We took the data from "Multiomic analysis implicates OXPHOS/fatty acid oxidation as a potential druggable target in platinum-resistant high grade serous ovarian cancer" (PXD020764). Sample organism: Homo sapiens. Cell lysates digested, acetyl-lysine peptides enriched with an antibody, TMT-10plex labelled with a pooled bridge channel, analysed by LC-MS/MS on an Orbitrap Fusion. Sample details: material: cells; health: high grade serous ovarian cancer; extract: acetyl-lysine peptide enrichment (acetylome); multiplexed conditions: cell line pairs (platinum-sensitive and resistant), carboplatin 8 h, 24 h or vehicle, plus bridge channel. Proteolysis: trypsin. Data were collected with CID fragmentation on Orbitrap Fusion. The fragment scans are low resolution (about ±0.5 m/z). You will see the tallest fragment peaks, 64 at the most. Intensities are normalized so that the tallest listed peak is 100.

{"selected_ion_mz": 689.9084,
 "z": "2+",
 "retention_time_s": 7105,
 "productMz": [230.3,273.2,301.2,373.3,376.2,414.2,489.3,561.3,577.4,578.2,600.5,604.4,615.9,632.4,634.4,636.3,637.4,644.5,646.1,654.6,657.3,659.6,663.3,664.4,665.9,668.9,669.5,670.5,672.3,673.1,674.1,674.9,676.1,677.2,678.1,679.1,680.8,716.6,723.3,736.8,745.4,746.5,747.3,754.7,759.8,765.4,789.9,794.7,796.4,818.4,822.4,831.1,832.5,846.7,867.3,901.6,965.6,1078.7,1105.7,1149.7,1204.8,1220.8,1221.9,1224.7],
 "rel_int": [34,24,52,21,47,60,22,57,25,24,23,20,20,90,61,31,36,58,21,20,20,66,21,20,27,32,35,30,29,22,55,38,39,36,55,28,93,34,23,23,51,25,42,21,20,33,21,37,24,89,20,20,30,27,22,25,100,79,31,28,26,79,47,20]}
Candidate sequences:
1. [TMT6plex]-ALFAISC[Carbamidomethyl]LVR, probability 99%
Formula: C60[13C]4H108N15[15N]O15S; Matched intensity: 39%; Protein: Hsp70-binding protein 1 (HSPBP1, Q9NZL4); Protein positions: 208-217; Protein's organism: Homo sapiens; Neutral mass: 1377.802 Da
Ions assigned:
ion	m/z
a1	273.2
b1	301.2
b2	414.2
b3	561.3
a4	604.4
b4	632.4
y5	634.4
prec-H2O++	680.8
b5	745.4
b5 13C	746.5
y6	747.3
y7	818.4
b6	832.5
y8	965.6
y9	1078.7
b8	1105.7
b9	1204.8